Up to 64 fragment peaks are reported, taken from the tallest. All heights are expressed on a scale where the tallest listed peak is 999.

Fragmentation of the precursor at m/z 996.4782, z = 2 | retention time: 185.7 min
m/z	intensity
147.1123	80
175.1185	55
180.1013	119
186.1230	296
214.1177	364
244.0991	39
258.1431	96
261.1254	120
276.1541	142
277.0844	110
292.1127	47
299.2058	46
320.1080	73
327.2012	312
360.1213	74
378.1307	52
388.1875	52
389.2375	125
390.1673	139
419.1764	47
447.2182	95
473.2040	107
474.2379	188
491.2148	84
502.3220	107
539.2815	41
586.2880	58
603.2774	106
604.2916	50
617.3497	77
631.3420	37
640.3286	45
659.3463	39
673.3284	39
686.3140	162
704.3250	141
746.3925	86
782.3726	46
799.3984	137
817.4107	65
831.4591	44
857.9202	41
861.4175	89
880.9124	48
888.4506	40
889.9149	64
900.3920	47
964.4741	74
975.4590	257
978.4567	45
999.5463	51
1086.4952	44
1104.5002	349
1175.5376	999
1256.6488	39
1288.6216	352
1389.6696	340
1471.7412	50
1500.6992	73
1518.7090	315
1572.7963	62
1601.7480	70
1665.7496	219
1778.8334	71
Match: NVLM[+15.9949]ETIAENDEDLIEK
Assignment confidence: almost certain, 99%
Chemical formula: C83H138N20O34S
Monoisotopic mass: 1990.9405 Da
Bonds covered: 15 of 16
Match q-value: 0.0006
Order taken from the database: N1-V2
Annotated peaks: y1 +K = 147.1123; y2 +E = 276.1541; y3 +I = 389.2375; y4 +L = 502.3220; y5 +D = 617.3497; y6 +E = 746.3925; y7 +D = 861.4175; y8 +N = 975.4590; y9 +E = 1104.5002; y10 +A = 1175.5376; y11 +I = 1288.6216; y12 +T = 1389.6696; y13 +E = 1518.7090; y14 +M[+15.9949] = 1665.7496; y15 +L = 1778.8334; y15++ = 889.9149; b2 +NV = 214.1177; b3 +L = 327.2012; b4 +M[+15.9949] = 474.2379; b5 +E = 603.2774; b6 +T = 704.3250; b7 +I = 817.4107; b8 +A = 888.4506; y2-H2O = 258.1431; y9-H2O = 1086.4952; y13-H2O = 1500.6992; y14-CH4SO = 1601.7480; y15-CH4SO++ = 857.9202; y15-H2O++ = 880.9124; b5-CH4SO = 539.2815; b6-CH4SO = 640.3286; b6-H2O = 686.3140; b7-H2O = 799.3984; a2 = 186.1230; a3 = 299.2058; precursor-CH4SO++ = 964.4741; int. LM[+15.9949] = 261.1254; int. M[+15.9949]E = 277.0844; int. M[+15.9949]ET-H2O = 360.1213; int. M[+15.9949]ET = 378.1307; int. LM[+15.9949]E = 390.1673; int. LM[+15.9949]ET = 491.2148

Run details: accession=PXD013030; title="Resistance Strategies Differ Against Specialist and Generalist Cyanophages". Recorded for this sample: organism: Synechococcus; treatment: cyanophage infection. enzyme=trypsin. Fragmentation was carried out by HCD, with Q Exactive as the instrument.